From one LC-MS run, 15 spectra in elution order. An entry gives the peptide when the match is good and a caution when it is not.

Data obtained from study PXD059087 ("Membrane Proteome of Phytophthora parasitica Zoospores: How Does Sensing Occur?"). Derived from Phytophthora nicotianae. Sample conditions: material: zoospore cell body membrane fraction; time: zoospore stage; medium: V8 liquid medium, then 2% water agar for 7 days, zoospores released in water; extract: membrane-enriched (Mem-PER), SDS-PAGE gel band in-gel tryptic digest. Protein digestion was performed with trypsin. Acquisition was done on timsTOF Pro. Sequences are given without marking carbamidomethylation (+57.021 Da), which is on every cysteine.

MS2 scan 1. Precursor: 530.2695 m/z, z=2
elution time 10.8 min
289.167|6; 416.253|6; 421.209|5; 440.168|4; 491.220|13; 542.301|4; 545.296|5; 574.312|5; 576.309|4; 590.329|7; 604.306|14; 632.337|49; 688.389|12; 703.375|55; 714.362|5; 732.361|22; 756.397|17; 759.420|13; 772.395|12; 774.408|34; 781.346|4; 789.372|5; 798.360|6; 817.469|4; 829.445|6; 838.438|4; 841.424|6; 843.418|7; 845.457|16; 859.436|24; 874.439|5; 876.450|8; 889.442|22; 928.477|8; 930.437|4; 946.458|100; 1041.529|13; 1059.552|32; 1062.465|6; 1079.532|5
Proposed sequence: IGDAASEAAVR
Certainty: very likely, 90%
Interpreted peaks: 545.296 = y5, 632.337 = y6, 703.375 = y7, 756.397 = y8-H2O, 774.408 = y8, 889.442 = y9, 946.458 = y10

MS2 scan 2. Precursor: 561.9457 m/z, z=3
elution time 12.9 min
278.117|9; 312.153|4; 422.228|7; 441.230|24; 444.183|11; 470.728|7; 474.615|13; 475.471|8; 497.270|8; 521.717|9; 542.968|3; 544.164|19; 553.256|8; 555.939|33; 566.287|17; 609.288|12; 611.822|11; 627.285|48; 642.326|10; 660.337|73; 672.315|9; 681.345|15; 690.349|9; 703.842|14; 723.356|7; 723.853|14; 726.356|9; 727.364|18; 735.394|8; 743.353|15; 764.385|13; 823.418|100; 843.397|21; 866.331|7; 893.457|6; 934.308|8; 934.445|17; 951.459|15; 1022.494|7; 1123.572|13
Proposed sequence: GYGSPVTAQPVDAHER
Certainty: near certain, 99%
Interpreted peaks: 278.117 = b3, 312.153 = int PVD, 444.183 = b5-H2O, 497.270 = int PVTAQ, 555.939 = prec-H2O 3+, 611.822 = y11 2+, 627.285 = y5, 660.337 = y12 2+, 703.842 = y13 2+, 723.356 = y14-H2O 2+, 723.853 = y14-NH3 2+, 726.356 = y6, 823.418 = y7, 843.397 = b9-H2O, 934.445 = y8-NH3, 951.459 = y8, 1022.494 = y9

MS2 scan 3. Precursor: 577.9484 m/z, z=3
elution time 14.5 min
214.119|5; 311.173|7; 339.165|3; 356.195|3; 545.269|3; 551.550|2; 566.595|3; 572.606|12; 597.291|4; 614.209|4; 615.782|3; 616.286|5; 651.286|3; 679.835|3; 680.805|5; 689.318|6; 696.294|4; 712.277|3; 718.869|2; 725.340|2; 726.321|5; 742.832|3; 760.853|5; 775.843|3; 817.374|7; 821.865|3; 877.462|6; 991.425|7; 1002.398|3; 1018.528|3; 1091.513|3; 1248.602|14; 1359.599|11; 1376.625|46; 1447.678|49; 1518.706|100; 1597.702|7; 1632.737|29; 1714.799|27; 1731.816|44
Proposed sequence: unidentified

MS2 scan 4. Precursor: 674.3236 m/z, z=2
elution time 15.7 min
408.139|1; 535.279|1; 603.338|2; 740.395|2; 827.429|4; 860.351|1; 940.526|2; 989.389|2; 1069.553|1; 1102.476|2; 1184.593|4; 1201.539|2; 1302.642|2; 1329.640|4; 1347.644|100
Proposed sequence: YDELSHDELVK
Certainty: near certain, 99%
Interpreted peaks: 408.139 = b3, 535.279 = y9 2+, 603.338 = y5, 740.395 = y6, 827.429 = y7, 860.351 = b7, 940.526 = y8, 989.389 = b8, 1069.553 = y9, 1102.476 = b9, 1184.593 = y10, 1201.539 = b10, 1347.644 = prec

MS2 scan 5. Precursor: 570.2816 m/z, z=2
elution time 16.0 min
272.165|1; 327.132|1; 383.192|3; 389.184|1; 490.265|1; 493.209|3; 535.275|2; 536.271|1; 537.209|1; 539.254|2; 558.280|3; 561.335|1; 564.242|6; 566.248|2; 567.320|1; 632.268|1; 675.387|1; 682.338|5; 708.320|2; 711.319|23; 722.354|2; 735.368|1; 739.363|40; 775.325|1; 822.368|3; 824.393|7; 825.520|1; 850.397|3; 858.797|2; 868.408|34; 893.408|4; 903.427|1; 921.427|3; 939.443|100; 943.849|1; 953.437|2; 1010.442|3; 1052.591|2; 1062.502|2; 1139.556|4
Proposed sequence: SIAEGFTESAK
Certainty: near certain, 99%
Interpreted peaks: 272.165 = b3, 383.192 = b4-H2O, 535.275 = y5, 682.338 = y6, 739.363 = y7, 850.397 = y8-H2O, 868.408 = y8, 921.427 = y9-H2O, 939.443 = y9, 1139.556 = prec
Apparently also in the isolation window: EGEIFACDAK (2+), giving 493.209 = y4, 564.242 = y5, 711.319 = y6, 953.437 = y8

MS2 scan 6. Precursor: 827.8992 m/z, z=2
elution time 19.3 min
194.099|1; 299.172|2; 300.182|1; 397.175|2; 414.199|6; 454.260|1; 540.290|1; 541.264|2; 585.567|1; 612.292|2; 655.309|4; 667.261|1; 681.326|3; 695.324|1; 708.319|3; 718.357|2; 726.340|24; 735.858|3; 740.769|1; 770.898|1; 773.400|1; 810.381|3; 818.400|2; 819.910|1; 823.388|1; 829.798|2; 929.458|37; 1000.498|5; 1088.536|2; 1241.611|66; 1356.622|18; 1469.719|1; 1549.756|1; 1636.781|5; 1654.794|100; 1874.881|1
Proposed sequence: NALDPGSAPGGGNPQFR
Certainty: very likely, 90%
Interpreted peaks: 299.172 = b3, 397.175 = b4-NH3, 414.199 = b4, 612.292 = y13-H2O 2+, 655.309 = b7, 708.319 = b8-H2O, 718.357 = y6, 726.340 = b8, 823.388 = b9, 929.458 = y9, 1000.498 = y10, 1241.611 = y13, 1356.622 = y14, 1469.719 = y15, 1654.794 = prec

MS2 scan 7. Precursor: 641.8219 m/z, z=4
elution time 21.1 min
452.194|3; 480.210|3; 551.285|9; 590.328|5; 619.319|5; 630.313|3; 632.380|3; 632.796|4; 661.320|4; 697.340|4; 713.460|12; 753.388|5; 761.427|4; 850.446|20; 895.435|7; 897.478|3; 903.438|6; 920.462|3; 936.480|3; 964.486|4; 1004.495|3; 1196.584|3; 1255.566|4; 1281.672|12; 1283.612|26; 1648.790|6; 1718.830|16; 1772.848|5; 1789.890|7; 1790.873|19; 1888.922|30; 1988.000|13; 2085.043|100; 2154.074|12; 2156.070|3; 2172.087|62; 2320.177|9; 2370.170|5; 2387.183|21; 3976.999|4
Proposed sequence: ASSFSPVVAAGHDTTTHHEVVTWK
Certainty: very likely, 90%
Interpreted peaks: 480.210 = b5, 619.319 = y10 2+, 630.313 = y17 3+, 632.380 = y5, 661.320 = y11-NH3 2+, 761.427 = y6, 895.435 = y16 2+, 1648.790 = b17-H2O, 1718.830 = y15, 1772.848 = y16-NH3, 1789.890 = y16, 1888.922 = y17, 1988.000 = y18, 2085.043 = y19, 2154.074 = y20-H2O, 2172.087 = y20

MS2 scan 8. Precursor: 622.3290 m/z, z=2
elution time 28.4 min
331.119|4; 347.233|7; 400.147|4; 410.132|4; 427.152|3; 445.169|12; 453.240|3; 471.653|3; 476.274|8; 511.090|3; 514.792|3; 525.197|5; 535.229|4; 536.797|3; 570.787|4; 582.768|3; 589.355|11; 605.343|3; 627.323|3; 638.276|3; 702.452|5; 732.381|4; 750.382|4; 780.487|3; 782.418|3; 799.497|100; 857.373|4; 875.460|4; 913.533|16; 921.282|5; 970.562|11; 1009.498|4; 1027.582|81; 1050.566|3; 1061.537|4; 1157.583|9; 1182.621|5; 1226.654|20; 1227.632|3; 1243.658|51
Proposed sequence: SEGGNPLLESLK
Certainty: near certain, 99%
Interpreted peaks: 331.119 = b4, 347.233 = y3, 427.152 = b5-H2O, 445.169 = b5, 476.274 = y4, 525.197 = b6-NH3, 589.355 = y5, 638.276 = b7-NH3, 702.452 = y6, 750.382 = b8-H2O, 799.497 = y7, 913.533 = y8, 970.562 = y9, 1027.582 = y10, 1243.658 = prec

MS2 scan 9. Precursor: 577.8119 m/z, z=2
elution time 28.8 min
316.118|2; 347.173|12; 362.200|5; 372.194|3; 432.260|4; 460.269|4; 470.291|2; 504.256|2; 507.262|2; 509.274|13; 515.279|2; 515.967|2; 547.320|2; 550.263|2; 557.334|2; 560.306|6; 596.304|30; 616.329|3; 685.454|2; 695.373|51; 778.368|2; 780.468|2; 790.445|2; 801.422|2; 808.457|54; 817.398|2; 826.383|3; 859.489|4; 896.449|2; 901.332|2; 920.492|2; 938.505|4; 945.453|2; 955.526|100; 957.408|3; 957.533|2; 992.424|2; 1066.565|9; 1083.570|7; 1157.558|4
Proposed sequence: AQFIVSFTNK
Certainty: near certain, 99%
Interpreted peaks: 347.173 = b3, 362.200 = y3, 509.274 = y4, 596.304 = y5, 695.373 = y6, 790.445 = y7-H2O, 808.457 = y7, 938.505 = y8-NH3, 955.526 = y8, 1066.565 = y9-NH3, 1083.570 = y9

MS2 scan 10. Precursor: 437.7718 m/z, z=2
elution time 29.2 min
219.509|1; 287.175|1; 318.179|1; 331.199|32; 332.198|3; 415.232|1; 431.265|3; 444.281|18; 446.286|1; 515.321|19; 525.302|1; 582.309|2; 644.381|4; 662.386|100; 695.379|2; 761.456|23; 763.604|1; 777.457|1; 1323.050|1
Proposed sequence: LVFALPSK
Certainty: near certain, 99%
Interpreted peaks: 318.179 = int VFA, 331.199 = y3, 332.198 = int FAL, 431.265 = b4, 444.281 = y4, 515.321 = y5, 644.381 = y6-H2O, 662.386 = y6, 761.456 = y7

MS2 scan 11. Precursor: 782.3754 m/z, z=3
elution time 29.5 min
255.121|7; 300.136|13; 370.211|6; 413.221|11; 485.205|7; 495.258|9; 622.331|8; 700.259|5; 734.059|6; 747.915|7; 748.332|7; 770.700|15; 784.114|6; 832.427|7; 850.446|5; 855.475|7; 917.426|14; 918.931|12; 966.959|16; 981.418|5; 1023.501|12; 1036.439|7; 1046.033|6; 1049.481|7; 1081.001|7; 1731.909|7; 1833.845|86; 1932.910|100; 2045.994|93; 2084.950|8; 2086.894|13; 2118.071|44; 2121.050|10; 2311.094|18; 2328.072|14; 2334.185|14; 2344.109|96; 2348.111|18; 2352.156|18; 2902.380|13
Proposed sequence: NNAIVGNIGHFDNEIDM[Oxidation]AGVTK
Certainty: very likely, 90%
Interpreted peaks: 495.258 = b5-NH3, 832.427 = y8-H2O, 917.426 = y17 2+, 966.959 = y18 2+, 1023.501 = y19 2+, 1049.481 = b20 2+, 1833.845 = y17, 1932.910 = y18, 2045.994 = y19

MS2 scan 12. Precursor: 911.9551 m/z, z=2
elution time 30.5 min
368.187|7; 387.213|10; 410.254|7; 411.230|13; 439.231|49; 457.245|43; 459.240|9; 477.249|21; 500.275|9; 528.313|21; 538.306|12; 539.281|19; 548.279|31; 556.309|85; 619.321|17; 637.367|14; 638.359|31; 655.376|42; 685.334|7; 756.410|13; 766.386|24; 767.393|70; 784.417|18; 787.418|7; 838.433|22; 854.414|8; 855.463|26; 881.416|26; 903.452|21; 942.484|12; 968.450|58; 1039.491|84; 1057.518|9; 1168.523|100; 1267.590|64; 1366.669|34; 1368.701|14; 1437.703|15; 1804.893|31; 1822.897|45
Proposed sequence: GLNTAVVEASDFAAGTSGR
Certainty: near certain, 99%
Interpreted peaks: 368.187 = b4-H2O, 439.231 = b5-H2O, 457.245 = b5, 459.240 = y5-H2O, 477.249 = y5, 528.313 = a6, 538.306 = b6-H2O, 539.281 = b6-NH3, 548.279 = y6, 556.309 = b6, 619.321 = y7, 637.367 = b7-H2O, 638.359 = b7-NH3, 655.376 = b7, 766.386 = y8, 767.393 = b8-NH3, 784.417 = b8, 838.433 = b9-NH3, 855.463 = b9, 881.416 = y9, 903.452 = prec-NH3 2+, 942.484 = b10, 968.450 = y10, 1039.491 = y11, 1057.518 = b11, 1168.523 = y12, 1267.590 = y13, 1366.669 = y14, 1437.703 = y15, 1822.897 = prec

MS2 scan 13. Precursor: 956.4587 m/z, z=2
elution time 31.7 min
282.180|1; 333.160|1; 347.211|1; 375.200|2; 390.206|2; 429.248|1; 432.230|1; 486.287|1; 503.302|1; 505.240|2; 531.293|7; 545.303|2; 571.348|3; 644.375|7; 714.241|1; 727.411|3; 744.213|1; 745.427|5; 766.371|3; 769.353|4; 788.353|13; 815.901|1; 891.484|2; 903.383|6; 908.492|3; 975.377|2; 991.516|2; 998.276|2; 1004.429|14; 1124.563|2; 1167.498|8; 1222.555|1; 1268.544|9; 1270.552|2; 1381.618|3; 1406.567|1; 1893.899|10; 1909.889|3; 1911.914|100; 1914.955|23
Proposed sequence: FGAVGVLTYTDPADDGSAR
Certainty: near certain, 99%
Interpreted peaks: 347.211 = a4, 375.200 = b4, 390.206 = y4, 432.230 = b5, 503.302 = a6, 505.240 = y5, 531.293 = b6, 644.375 = b7, 727.411 = b8-H2O, 745.427 = b8, 769.353 = y15 2+, 788.353 = y8, 903.383 = y9, 908.492 = b9, 991.516 = b10-H2O, 1004.429 = y10, 1124.563 = b11, 1167.498 = y11, 1268.544 = y12, 1381.618 = y13, 1911.914 = prec

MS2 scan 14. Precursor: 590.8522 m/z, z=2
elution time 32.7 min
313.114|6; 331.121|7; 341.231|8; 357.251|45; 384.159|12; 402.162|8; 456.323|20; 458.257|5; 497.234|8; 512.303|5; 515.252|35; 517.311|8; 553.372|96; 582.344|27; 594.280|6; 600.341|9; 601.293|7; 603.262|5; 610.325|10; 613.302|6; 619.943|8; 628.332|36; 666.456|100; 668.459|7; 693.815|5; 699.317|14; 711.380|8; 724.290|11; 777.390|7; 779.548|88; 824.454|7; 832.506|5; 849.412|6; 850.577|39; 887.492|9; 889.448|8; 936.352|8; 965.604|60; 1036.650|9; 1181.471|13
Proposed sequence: GSADALLPVPLK
Certainty: near certain, 99%
Interpreted peaks: 313.114 = b4-H2O, 331.121 = b4, 357.251 = y3, 402.162 = b5, 456.323 = y4, 497.234 = b6-H2O, 515.252 = b6, 553.372 = y5, 582.344 = prec-NH3 2+, 600.341 = a7, 610.325 = b7-H2O, 628.332 = b7, 666.456 = y6, 779.548 = y7, 824.454 = b9, 850.577 = y8, 965.604 = y9, 1036.650 = y10

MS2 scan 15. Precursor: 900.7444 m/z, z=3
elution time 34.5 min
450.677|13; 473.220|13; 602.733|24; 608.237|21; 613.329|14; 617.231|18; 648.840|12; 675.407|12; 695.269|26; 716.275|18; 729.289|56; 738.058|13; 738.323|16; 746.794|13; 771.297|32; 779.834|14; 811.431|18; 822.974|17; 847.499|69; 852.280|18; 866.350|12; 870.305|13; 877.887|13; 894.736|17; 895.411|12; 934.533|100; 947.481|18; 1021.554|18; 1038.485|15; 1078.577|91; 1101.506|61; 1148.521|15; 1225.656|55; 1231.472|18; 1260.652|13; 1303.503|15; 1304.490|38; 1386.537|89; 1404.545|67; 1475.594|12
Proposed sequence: CSSVSSYQSDMATAFGSSPYVIVEK
Certainty: very likely, 90%
Interpreted peaks: 608.237 = b6, 613.329 = y11 2+, 648.840 = y12 2+, 771.297 = b7, 847.499 = y7, 894.736 = prec-H2O 3+, 934.533 = y8, 1021.554 = y9, 1038.485 = y19-NH3 2+, 1078.577 = y10, 1225.656 = y11, 1303.503 = b12, 1386.537 = b13-H2O, 1404.545 = b13, 1475.594 = b14